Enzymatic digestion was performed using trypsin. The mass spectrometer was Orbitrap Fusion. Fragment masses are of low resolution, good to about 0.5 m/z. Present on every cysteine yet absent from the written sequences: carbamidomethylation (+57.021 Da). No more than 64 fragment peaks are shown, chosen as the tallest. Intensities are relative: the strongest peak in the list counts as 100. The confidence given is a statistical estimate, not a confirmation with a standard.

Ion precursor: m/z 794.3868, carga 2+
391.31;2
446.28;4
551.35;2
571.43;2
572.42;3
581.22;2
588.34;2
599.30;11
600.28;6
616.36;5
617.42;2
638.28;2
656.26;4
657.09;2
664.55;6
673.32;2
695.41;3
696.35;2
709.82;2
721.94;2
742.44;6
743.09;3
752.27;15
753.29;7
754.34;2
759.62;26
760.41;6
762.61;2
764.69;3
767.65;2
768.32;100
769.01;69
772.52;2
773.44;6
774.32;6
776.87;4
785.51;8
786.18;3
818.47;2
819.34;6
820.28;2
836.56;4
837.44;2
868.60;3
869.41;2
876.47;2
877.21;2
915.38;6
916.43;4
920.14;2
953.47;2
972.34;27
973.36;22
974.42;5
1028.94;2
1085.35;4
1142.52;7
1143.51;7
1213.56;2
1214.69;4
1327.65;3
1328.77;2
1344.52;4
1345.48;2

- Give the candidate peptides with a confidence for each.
  FLNAGIGYGGSCFPK
Certainty: 0.99

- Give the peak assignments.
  [(391.31, "y3"), (638.28, "y5"), (695.41, "y6"), (752.27, "y7"), (915.38, "y8"), (972.34, "y9"), (1142.52, "y11"), (1213.56, "y12"), (446.28, "b4"), (616.36, "b6"), (673.32, "b7"), (1344.52, "b13"), (599.30, "b6-NH3"), (656.26, "b7-NH3"), (818.47, "b8-H2O"), (819.34, "b8-NH3"), (876.47, "b9-NH3"), (785.51, "p-H2O²⁺"), (600.28, "b6-NH3 isotope"), (617.42, "b6 isotope"), (657.09, "b7-NH3 isotope"), (753.29, "y7 isotope"), (820.28, "b8-NH3 isotope"), (916.43, "y8 isotope"), (1345.48, "b13 isotope")]

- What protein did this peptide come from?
  UDP-glucose 6-dehydrogenase (B2M23_18690, A0AAC9W4R6), residues 250 to 264; it is shared, with other genes numbering 1.

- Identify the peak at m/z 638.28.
  The m/z 638.28 peak is y5, meaning the last 5 residues (SCFPK), charge 1+.

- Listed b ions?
  b4, b6, b7 and b13.